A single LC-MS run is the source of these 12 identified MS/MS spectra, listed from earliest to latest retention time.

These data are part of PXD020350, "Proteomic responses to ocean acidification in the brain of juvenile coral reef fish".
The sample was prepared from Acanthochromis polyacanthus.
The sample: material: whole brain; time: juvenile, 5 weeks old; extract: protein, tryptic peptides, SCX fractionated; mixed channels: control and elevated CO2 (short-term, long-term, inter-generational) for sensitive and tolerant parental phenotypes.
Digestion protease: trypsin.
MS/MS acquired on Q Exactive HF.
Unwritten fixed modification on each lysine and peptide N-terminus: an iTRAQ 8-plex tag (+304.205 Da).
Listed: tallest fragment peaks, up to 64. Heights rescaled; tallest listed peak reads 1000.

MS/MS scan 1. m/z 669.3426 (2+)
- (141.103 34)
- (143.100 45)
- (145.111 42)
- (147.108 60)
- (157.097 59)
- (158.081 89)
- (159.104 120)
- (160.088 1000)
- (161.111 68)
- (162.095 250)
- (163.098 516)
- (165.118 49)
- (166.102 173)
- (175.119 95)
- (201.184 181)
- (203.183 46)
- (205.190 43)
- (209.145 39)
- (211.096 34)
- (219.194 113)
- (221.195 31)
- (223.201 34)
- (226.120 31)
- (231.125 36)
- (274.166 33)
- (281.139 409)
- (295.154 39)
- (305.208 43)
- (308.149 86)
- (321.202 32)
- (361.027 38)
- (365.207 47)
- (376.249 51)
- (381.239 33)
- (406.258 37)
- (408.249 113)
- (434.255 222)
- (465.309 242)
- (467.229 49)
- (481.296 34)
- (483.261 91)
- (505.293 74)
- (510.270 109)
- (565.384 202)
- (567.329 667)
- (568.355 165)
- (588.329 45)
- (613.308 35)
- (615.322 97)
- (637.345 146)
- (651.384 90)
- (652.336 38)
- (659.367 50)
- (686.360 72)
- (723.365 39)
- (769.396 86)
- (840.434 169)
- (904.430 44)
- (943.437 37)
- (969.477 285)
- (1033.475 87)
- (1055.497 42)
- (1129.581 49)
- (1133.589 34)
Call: EAM[Oxidation]APQAGSR - 0.90
Calculated mass: 1336.6712 Da
Peak assignments: 175.119 y1 | 406.258 a1 | 434.255 b1 | 505.293 b2 | 588.329 b3-CH4SO | 615.322 y6 | 637.345 prec-CH4SO++ | 659.367 b4-CH4SO | 686.360 y7 | 723.365 b4 | 769.396 y8-CH4SO | 840.434 y9-CH4SO | 904.430 y9

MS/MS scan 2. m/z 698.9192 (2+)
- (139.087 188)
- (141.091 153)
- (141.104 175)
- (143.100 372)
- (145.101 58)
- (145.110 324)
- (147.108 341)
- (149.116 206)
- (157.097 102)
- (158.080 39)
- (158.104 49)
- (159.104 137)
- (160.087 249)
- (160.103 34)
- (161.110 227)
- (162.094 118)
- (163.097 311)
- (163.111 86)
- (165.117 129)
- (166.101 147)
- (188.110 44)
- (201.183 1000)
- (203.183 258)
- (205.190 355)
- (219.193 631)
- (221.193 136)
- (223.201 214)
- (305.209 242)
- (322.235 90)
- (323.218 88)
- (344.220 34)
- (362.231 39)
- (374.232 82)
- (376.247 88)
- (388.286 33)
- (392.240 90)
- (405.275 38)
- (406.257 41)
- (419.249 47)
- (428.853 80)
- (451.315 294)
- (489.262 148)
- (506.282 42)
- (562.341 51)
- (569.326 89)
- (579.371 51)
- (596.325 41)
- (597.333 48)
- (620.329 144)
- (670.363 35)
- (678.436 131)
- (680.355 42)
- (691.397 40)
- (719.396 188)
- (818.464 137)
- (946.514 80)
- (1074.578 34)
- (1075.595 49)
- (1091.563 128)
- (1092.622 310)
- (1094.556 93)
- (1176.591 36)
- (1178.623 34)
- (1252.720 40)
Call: SNNVVQK - 0.90
Calculated mass: 1395.8295 Da
Taxon: Acanthochromis polyacanthus
Peak assignments: 305.209 whole tag | 392.240 b1 | 451.315 y1 | 489.262 b2-NH3 | 506.282 b2 | 562.341 y2-NH3 | 579.371 y2 | 620.329 b3 | 678.436 y3 | 691.397 a4 | 719.396 b4 | 818.464 b5 | 946.514 b6

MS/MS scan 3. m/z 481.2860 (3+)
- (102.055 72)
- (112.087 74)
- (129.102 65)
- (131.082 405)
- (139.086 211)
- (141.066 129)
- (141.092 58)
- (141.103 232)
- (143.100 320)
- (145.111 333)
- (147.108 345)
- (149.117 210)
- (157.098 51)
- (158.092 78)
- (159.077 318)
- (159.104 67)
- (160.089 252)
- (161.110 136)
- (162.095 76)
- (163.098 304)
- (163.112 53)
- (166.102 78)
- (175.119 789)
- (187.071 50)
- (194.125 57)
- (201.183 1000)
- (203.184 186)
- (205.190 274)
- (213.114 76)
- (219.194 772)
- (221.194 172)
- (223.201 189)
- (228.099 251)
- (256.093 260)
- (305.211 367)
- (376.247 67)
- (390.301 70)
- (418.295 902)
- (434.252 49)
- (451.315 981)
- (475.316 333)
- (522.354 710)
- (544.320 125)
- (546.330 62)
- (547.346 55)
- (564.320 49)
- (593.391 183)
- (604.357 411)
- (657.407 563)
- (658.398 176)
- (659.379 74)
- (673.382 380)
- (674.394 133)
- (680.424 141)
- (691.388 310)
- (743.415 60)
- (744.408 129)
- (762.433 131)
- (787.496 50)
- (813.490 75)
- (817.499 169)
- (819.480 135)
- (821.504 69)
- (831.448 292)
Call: LGESASAAK - 0.99
Calculated mass: 1440.8398 Da
Taxon: Acanthochromis polyacanthus
Peak assignments: 102.055 imm(E) | 305.211 whole tag | 390.301 a1 | 418.295 b1 | 451.315 y1 | 475.316 b2 | 522.354 y2 | 593.391 y3 | 604.357 b3 | 673.382 b4-H2O | 680.424 y4 | 691.388 b4 | 762.433 b5 | 831.448 b6-H2O

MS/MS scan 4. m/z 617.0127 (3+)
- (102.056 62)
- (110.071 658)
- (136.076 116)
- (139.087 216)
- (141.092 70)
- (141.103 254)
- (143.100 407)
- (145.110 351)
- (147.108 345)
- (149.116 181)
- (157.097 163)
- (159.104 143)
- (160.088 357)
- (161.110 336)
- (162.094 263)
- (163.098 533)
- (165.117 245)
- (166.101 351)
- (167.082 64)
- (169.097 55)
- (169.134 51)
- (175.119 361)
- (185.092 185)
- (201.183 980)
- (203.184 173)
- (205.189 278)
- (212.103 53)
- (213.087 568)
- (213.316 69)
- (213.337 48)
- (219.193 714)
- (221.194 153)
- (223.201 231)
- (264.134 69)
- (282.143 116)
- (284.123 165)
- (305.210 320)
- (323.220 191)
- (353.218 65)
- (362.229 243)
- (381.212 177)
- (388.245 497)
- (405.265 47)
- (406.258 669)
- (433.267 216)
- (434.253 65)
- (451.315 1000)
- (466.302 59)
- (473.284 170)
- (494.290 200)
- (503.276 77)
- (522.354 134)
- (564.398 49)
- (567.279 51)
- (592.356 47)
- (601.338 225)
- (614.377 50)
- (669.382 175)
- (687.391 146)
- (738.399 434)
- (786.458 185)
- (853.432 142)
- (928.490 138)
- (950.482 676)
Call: TPPSVLPDHQANLR - 0.99
Calculated mass: 1848.0160 Da
Peak assignments: 110.071 imm(H) | 175.119 y1 | 264.134 int. PPS-H2O | 282.143 int. PPS | 305.210 whole tag | 381.212 int. PPSV | 406.258 b1 | 473.284 y4 | 601.338 y5 | 669.382 b4-H2O | 687.391 b4 | 738.399 y6 | 786.458 b5 | 853.432 y7 | 950.482 y8

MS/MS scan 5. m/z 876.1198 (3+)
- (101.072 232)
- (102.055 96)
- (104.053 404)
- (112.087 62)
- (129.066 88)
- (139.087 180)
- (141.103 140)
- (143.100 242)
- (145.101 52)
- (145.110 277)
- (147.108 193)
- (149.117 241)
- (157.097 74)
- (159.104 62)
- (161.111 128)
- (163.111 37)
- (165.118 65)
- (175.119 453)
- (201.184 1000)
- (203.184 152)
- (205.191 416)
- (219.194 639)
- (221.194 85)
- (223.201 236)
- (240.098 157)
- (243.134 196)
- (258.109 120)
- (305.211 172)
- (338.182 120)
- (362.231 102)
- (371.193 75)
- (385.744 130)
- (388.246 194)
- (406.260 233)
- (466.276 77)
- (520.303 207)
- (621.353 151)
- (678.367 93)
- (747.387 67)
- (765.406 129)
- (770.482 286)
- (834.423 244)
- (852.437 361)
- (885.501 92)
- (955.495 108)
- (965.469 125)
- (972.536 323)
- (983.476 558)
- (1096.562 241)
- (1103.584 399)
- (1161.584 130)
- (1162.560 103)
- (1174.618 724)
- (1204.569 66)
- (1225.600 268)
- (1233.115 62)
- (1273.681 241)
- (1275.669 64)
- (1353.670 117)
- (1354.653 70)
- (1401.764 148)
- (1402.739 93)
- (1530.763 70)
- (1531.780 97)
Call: TNTGSSMLEQVAMSDKYR - 0.99
Calculated mass: 2625.3352 Da
Taxon: Acanthochromis polyacanthus
Peak assignments: 101.072 imm(Q) | 102.055 imm(E) | 104.053 imm(M) | 112.087 imm(R-NH3) | 175.119 y1 | 240.098 int. EQ-H2O | 243.134 int. LE | 258.109 int. EQ | 305.211 whole tag | 338.182 y2 | 371.193 int. LEQ | 385.744 y3++ | 406.260 b1 | 520.303 b2 | 621.353 b3 | 678.367 b4 | 747.387 b5-H2O | 765.406 b5 | 770.482 y3 | 834.423 b6-H2O | 852.437 b6 | 885.501 y4 | 965.469 b7-H2O | 972.536 y5 | 983.476 b7 | 1096.562 b8 | 1103.584 y6 | 1174.618 y7 | 1225.600 b9 | 1273.681 y8 | 1353.670 b10 | 1401.764 y9

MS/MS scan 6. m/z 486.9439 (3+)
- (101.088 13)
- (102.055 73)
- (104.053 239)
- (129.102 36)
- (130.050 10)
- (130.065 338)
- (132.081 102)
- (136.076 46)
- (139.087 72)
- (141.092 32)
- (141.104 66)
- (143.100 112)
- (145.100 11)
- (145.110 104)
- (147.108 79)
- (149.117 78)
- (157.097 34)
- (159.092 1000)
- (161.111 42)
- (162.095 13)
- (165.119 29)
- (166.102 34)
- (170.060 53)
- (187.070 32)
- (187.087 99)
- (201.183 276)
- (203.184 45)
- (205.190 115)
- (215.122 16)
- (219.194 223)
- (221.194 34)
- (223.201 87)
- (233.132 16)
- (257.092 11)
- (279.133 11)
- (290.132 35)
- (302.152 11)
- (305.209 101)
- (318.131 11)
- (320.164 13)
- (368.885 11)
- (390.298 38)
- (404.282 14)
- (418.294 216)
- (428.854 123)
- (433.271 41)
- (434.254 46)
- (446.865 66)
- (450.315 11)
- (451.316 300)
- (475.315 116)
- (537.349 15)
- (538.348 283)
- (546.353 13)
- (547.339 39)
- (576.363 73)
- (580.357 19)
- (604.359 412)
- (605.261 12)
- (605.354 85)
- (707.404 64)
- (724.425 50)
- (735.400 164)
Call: LGEMWSK - 0.99
Calculated mass: 1457.8162 Da
Taxon: Acanthochromis polyacanthus
Peak assignments: 102.055 imm(E) | 104.053 imm(M) | 159.092 imm(W) | 187.070 int. GE | 305.209 whole tag | 390.298 a1 | 418.294 b1 | 451.316 y1 | 475.315 b2 | 538.348 y2 | 576.363 a3 | 604.359 b3 | 707.404 y3-NH3 | 724.425 y3 | 735.400 b4

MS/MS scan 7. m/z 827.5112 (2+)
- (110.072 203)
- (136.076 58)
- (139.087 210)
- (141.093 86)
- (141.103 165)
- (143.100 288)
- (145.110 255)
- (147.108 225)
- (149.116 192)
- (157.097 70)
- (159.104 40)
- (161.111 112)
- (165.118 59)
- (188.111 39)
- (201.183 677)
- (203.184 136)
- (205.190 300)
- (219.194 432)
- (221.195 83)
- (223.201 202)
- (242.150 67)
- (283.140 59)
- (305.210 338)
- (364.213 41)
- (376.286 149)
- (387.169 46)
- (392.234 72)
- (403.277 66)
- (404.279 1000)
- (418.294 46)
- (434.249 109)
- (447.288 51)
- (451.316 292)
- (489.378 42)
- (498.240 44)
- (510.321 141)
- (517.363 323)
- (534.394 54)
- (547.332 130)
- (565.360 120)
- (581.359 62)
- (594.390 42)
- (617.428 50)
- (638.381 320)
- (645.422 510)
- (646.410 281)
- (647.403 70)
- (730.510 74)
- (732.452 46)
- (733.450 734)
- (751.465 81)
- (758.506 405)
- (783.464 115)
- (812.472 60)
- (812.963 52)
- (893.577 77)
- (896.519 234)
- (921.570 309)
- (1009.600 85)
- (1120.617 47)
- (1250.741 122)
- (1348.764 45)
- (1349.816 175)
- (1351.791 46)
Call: VLQLYPANK - 0.99
Calculated mass: 1653.0075 Da
Taxon: Acanthochromis polyacanthus
Peak assignments: 136.076 imm(Y) | 242.150 int. LQ | 283.140 int. PAN | 305.210 whole tag | 376.286 a1 | 404.279 b1 | 451.316 y1 | 517.363 b2 | 565.360 y2 | 617.428 a3 | 645.422 b3 | 730.510 a4 | 733.450 y4 | 758.506 b4 | 893.577 a5 | 896.519 y5 | 921.570 b5 | 1009.600 y6 | 1250.741 y8

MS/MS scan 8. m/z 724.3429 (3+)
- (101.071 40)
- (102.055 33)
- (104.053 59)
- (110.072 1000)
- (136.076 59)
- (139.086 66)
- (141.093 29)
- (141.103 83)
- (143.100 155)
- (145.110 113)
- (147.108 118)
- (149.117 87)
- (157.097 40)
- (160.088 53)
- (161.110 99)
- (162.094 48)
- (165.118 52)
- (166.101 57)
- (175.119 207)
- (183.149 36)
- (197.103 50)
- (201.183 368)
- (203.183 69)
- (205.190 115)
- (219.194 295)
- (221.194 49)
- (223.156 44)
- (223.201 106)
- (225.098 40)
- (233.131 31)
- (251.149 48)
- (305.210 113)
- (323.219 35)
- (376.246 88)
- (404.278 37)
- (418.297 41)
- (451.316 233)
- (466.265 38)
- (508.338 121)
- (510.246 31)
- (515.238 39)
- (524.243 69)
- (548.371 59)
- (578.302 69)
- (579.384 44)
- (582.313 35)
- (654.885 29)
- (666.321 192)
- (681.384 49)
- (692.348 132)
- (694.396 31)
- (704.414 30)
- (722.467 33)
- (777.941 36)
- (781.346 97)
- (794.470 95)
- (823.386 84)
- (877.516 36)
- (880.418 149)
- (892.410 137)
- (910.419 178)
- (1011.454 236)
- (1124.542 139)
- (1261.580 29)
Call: ASDNMSHLMVDFSQER - 0.99
Calculated mass: 2170.0090 Da
Peak assignments: 101.071 imm(Q) | 102.055 imm(E) | 104.053 imm(M) | 110.072 imm(H) | 175.119 y1 | 197.103 int. SH-CO | 223.156 int. HL-CO | 225.098 int. SH | 251.149 int. HL | 305.210 whole tag | 376.246 b1 | 515.238 b7-H2O++ | 524.243 b7++ | 578.302 b3 | 666.321 y5 | 692.348 b4 | 781.346 y6 | 823.386 b5 | 880.418 y7 | 892.410 b6-H2O | 910.419 b6 | 1011.454 y8 | 1124.542 y9 | 1261.580 y10
Likely also present: GGYVLHVGTVYGTLK, 3+, precursor 724.76. Ions: 451.316 y1 | 582.313 b3 | 681.384 b4 | 722.467 y4 | 794.470 b5

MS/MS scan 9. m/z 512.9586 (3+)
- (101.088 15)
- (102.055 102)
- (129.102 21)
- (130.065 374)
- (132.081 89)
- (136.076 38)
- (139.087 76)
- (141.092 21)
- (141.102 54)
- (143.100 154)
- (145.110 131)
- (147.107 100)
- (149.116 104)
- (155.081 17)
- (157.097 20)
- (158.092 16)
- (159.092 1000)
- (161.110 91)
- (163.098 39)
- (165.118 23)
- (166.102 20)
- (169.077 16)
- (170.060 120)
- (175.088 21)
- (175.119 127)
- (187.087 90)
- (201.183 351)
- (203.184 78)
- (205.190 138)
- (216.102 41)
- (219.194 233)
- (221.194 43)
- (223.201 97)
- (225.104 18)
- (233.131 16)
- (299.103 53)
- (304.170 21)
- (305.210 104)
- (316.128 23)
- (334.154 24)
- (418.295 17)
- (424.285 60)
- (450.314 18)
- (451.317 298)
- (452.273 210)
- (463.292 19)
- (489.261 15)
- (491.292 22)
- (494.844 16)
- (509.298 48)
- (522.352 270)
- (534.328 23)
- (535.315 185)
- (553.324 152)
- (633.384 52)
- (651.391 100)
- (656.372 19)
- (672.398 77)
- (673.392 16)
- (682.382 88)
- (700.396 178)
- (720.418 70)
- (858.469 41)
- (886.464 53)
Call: FTFWEAK - 0.99
Calculated mass: 1535.8598 Da
Taxon: Acanthochromis polyacanthus
Peak assignments: 102.055 imm(E) | 159.092 imm(W) | 305.210 whole tag | 316.128 int. WE | 334.154 int. FW | 424.285 a1 | 451.317 y1 | 452.273 b1 | 522.352 y2 | 535.315 b2-H2O | 553.324 b2 | 633.384 y3-H2O | 651.391 y3 | 672.398 a3 | 682.382 b3-H2O | 700.396 b3 | 858.469 a4 | 886.464 b4

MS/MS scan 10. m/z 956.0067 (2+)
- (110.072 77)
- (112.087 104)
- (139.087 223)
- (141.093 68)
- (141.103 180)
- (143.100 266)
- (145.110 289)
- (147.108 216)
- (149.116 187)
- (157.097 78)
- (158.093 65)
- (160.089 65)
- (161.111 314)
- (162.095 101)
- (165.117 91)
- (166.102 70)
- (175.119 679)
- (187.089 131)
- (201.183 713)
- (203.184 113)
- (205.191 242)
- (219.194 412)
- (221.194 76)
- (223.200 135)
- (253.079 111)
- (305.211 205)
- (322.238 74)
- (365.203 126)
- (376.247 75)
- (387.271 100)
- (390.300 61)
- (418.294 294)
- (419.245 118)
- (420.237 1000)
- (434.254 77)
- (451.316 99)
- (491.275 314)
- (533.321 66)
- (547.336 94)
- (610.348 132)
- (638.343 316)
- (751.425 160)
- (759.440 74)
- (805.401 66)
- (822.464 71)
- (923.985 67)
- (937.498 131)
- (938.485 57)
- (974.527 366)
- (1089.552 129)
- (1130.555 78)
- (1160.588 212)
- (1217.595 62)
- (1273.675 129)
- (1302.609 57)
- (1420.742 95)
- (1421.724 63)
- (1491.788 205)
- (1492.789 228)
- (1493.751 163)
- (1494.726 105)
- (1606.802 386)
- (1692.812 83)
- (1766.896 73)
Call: DAFLADNTGVSELVR - 0.99
Calculated mass: 1910.0052 Da
Peak assignments: 112.087 imm(R-NH3) | 158.093 y1-NH3 | 175.119 y1 | 305.211 whole tag | 387.271 y3 | 420.237 b1 | 491.275 b2 | 610.348 a3 | 638.343 b3 | 751.425 b4 | 759.440 y7 | 822.464 b5 | 937.498 b6 | 974.527 y9 | 1089.552 y10 | 1160.588 y11 | 1273.675 y12 | 1420.742 y13 | 1491.788 y14 | 1492.789 y14 isotope

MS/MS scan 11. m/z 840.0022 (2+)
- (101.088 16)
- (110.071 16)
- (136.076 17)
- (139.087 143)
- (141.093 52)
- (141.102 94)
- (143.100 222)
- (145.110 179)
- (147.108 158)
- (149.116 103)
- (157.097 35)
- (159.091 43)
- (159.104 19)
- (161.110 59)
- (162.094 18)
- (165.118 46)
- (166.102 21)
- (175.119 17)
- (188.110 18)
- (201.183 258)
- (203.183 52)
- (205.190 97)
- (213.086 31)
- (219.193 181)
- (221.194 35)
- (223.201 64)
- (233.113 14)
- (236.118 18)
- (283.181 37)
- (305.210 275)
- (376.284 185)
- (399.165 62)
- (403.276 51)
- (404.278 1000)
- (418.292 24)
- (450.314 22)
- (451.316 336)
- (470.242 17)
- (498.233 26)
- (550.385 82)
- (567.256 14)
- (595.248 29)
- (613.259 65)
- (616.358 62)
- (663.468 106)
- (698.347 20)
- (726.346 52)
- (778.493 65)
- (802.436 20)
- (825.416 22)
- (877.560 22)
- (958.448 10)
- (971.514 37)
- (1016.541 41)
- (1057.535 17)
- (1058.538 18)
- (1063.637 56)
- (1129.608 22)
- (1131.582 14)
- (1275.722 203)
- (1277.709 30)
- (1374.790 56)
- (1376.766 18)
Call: VPDWVDLVK - 0.99
Calculated mass: 1677.9915 Da
Peak assignments: 159.091 imm(W) | 213.086 int. PD | 305.210 whole tag | 376.284 a1 | 399.165 int. PDW | 404.278 b1 | 451.316 y1 | 498.233 int. PDWV | 550.385 y2 | 613.259 int. PDWVD | 616.358 b3 | 663.468 y3 | 726.346 int. PDWVDL | 778.493 y4 | 802.436 b4 | 877.560 y5 | 1016.541 b6 | 1063.637 y6 | 1129.608 b7 | 1275.722 y8

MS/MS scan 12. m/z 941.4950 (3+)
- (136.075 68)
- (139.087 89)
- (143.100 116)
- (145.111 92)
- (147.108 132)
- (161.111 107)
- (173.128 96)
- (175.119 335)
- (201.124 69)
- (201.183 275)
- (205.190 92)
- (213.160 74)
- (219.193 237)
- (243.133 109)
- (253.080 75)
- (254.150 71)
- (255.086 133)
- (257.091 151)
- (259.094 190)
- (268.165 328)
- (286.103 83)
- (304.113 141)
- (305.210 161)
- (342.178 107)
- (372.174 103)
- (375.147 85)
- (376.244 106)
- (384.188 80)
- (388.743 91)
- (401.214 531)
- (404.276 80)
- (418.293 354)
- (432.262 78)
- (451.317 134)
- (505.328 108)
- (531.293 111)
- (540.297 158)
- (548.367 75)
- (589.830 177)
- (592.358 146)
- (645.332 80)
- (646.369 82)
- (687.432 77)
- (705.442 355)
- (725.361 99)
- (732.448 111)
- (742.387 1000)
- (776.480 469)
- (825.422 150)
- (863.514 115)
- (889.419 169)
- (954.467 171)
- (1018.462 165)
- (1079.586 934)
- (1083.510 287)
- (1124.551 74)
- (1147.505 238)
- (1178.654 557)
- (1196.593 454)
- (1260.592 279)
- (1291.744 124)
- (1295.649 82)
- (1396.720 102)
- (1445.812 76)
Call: LSSIASTDVLATVLEEM[Oxidation]PPFPER - 0.99
Calculated mass: 2821.4726 Da
Taxon: Acanthochromis polyacanthus
Peak assignments: 173.128 int. SI-CO | 175.119 y1 | 201.124 int. SI | 213.160 int. VL | 243.133 int. LE | 259.094 int. EE | 286.103 int. STD-H2O | 304.113 int. STD | 305.210 whole tag | 342.178 int. PPF | 372.174 int. LEE | 375.147 int. ASTD | 384.188 y3-NH3 | 401.214 y3 | 418.293 b1 | 505.328 b2 | 592.358 b3 | 645.332 y5 | 687.432 b4-H2O | 705.442 b4 | 725.361 y6-NH3 | 742.387 y6 | 776.480 b5 | 825.422 y7-CH4SO | 863.514 b6 | 889.419 y7 | 954.467 y8-CH4SO | 1018.462 y8 | 1079.586 b8 | 1083.510 y9-CH4SO | 1147.505 y9 | 1178.654 b9 | 1196.593 y10-CH4SO | 1260.592 y10 | 1291.744 b10 | 1445.812 b12-H2O